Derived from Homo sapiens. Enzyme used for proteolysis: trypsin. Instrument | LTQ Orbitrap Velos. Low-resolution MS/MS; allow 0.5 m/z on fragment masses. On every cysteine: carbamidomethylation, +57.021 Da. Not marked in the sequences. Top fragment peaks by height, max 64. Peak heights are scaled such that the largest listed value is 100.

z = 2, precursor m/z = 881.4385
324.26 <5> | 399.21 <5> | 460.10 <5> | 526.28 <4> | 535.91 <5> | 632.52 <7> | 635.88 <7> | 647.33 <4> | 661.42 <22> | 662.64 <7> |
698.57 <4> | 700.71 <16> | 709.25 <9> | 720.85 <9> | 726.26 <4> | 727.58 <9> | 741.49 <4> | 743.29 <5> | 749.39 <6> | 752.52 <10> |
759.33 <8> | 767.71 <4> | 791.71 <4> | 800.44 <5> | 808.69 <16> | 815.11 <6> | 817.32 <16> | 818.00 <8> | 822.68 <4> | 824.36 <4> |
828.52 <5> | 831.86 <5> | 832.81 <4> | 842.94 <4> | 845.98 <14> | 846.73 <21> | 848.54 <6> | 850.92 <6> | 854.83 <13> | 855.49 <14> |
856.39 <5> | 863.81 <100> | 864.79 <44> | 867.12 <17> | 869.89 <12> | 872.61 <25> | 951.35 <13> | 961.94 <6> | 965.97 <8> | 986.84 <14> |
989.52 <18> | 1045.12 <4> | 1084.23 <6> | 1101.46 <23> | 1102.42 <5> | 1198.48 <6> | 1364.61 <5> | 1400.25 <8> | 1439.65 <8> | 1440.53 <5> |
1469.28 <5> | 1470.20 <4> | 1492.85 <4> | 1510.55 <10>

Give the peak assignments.
y6 at 661.42, y12 at 1439.65, y12(2+) at 720.85, y13 +A at 1510.55, b4 at 460.10, b6 +EH at 726.26, b9 +FLD at 1101.46, b14(2+) at 808.69, y7-NH3 at 759.33, y13-H2O at 1492.85, b6-NH3 at 709.25, b7-H2O at 855.49, p-H2O(2+) at 872.61, b9+i at 1102.42, y12+i at 1440.53

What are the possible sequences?
NHAHEHFLDLGESKK [very strong]